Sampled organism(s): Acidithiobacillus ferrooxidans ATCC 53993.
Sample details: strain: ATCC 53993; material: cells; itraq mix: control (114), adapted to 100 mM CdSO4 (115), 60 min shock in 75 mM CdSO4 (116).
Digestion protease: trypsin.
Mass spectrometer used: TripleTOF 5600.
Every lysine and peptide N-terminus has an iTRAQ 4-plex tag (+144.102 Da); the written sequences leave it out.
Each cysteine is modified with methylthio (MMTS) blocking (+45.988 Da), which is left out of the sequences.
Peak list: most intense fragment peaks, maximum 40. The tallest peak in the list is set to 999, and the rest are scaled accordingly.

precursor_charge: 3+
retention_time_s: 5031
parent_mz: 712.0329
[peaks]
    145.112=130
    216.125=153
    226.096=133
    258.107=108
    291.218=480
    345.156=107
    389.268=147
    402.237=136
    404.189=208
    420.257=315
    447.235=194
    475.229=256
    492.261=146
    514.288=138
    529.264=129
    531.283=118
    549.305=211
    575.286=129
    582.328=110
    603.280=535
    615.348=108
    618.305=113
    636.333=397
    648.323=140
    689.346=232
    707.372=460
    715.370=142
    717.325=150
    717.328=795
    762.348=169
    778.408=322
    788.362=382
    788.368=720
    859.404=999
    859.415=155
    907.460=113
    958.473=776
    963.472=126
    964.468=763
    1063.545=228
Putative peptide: DSGAQNAAVLVGEAASEEK, probability 0.99
Elemental formula: C83[13C]6H148N24[15N]2O34
Calculated mass: 2133.0793 Da
Matched intensity: 74%
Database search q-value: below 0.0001
Protein: Carbamoyl phosphate synthase small chain (carA, B7J5T7)
Stretches of unproven order: D1-G3
Peaks accounted for: 258.107 GEA internal; 291.218 y1; 404.189 b3; 420.257 y2; 447.235 a4; 475.229 b4; 531.283 y3-18; 549.305 y3; 603.280 b5; 636.333 y4; 689.346 y5-18; 707.372 y5; 717.328 b6; 778.408 y6; 788.368 b7; 859.404 b8; 907.460 y7; 958.473 b9; 964.468 y8; 1063.545 y9